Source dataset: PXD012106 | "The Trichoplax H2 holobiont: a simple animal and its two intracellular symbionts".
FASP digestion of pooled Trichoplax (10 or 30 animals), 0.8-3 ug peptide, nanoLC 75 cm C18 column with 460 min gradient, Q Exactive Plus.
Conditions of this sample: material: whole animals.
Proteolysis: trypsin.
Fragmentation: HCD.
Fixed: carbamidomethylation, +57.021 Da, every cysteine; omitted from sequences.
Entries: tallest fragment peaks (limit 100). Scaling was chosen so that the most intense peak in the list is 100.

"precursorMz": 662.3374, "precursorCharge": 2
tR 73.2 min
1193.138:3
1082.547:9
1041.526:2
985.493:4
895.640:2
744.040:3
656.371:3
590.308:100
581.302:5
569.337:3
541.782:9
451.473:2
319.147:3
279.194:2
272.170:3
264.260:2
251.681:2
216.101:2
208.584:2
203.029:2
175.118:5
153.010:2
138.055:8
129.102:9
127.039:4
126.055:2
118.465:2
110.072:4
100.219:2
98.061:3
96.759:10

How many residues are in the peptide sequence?
It has 13 residues.

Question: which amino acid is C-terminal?
The residue is arginine (R).

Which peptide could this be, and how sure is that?
GSPPSNQSPSLPR
Certainty: 99%

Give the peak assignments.
175.12 [y1], 272.17 [y2], 541.78 [y10^2], 569.34 [y5], 581.30 [y11-H2O^2], 590.31 [y11^2], 656.37 [y6], 985.49 [y9], 1082.55 [y10]

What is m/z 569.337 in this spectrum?
m/z 569.337, ion y5, the last 5 residues (PSLPR), charge 1+.

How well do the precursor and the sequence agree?
The m/z should be 662.3362 in theory, so the error is +1.8 ppm.

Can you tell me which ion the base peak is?
m/z 590.308 is y11^2: the last 11 residues (PPSNQSPSLPR), charge 2+.

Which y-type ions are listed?
y1, y2, y5, y6, y9, y10 and y11.